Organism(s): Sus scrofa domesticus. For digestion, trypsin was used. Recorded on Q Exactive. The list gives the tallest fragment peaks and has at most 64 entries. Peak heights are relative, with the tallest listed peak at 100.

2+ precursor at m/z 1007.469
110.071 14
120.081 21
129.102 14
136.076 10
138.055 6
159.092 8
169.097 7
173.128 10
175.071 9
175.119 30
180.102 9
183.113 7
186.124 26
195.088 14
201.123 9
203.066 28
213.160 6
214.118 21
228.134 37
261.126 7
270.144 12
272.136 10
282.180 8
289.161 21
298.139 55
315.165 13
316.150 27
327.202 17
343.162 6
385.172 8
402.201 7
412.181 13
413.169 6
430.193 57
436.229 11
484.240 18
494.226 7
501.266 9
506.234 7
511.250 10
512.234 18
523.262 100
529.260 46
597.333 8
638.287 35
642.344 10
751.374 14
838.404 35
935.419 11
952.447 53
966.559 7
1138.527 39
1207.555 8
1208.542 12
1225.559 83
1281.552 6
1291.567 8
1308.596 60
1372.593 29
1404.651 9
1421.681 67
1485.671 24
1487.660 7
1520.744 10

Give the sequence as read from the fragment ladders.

Charge 2+ and m/z 1007.469 put the neutral mass of the precursor at 2012.923 Da.

y ions, from the C-terminus, starting at water plus a proton (19.018):
y1 175.119: +156.101 = R
y2 289.161: +114.042 = N
y3 436.229: +147.068 = F
y4 523.262: +87.033 = S
y5 638.287: +115.025 = D
y6 751.374: +113.087 = L/I
y7 838.404: +87.030 = S
y8 952.447: +114.043 = N
y9 1138.527: +186.080 = W
y10 1225.559: +87.032 = S
y11 1372.593: +147.034 = M(+15.99)
y12 1485.671: +113.078 = L/I
Mass difference, last y ion to MH+: 528.26 = a gap (residues unknown)

b series | from N-terminus | start H+ (1.007):
b2 203.066: +202.059 = a gap that could be A + M, or C + V, or D + S
b3 316.150: +113.084 = L/I
b4 430.193: +114.043 = N
b5 529.260: +99.067 = V
b6 642.344: +113.084 = L/I

Putting the steps together: [202.059 Da]LNVLM[Oxidation]SWNSLDSFNR. This is not a full sequence. L is written for L/I.

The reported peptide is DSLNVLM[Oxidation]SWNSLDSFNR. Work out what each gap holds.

DS weighs 202.059, for the gap of 202.059.
The peptide's calculated mass is 2012.926 Da.

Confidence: 0.99
Assignments:
- 175.119: y(1)
- 289.161: y(2)
- 436.229: y(3)
- 523.262: y(4)
- 638.287: y(5)
- 751.374: y(6)
- 838.404: y(7)
- 952.447: y(8)
- 1138.527: y(9)
- 1225.559: y(10)
- 1372.593: y(11)
- 1485.671: y(12)
- 203.066: b(2)
- 316.150: b(3)
- 430.193: b(4)
- 529.260: b(5)
- 642.344: b(6)
- 272.136: y(2)-NH3
- 506.234: y(4)-NH3
- 935.419: y(8)-NH3
- 1207.555: y(10)-H2O
- 1208.542: y(10)-NH3
- 1308.596: y(11)-CH4SO
- 1421.681: y(12)-CH4SO
- 1520.744: y(13)-CH4SO
- 298.139: b(3)-H2O
- 412.181: b(4)-H2O
- 413.169: b(4)-NH3
- 511.250: b(5)-H2O
- 512.234: b(5)-NH3
- 175.071: a(2)
- 501.266: a(5)
- 173.128: int. SL-CO
- 183.113: int. SL-H2O
- 186.124: int. NV-CO
- 201.123: int. SL
- 213.160: int. VL
- 214.118: int. NV
- 228.134: int. LN
- 261.126: int. LM[Oxidation]
- 315.165: int. SLN
- 327.202: int. LNV
- 120.081: imm. F
- 159.092: imm. W